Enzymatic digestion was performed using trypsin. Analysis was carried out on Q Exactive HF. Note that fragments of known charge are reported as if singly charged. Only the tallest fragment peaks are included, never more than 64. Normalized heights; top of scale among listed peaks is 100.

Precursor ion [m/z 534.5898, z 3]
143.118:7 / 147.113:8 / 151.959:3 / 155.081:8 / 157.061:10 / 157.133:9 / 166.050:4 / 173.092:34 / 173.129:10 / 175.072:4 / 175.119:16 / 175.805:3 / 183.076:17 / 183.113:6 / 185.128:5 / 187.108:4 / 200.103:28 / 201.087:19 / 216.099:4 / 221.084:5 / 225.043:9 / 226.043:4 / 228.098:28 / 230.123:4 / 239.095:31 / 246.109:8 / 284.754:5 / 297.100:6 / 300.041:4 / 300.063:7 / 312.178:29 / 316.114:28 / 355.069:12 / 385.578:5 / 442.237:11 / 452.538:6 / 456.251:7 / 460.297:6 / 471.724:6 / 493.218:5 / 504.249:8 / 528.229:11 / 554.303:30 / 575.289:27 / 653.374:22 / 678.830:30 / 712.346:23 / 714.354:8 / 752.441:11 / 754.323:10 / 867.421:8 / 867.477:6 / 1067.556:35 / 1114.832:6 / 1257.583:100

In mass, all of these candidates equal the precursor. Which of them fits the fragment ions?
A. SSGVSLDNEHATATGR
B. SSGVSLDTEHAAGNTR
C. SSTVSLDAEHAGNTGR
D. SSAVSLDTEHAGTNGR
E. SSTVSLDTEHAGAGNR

D, SSAVSLDTEHAGTNGR. In terms of matched b and y ions, the counts are 3 for A, 3 for B, 6 for C, 10 for D and 3 for E.

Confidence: almost certain, 99%
Fragment matches: 157.061 b2-H2O; 175.072 b2; 175.119 y1; 228.098 b3-H2O; 246.109 b3; 471.724 y9^2; 504.249 y5; 575.289 y6; 678.830 y13^2; 712.346 y7; 714.354 y14^2; 1257.583 y12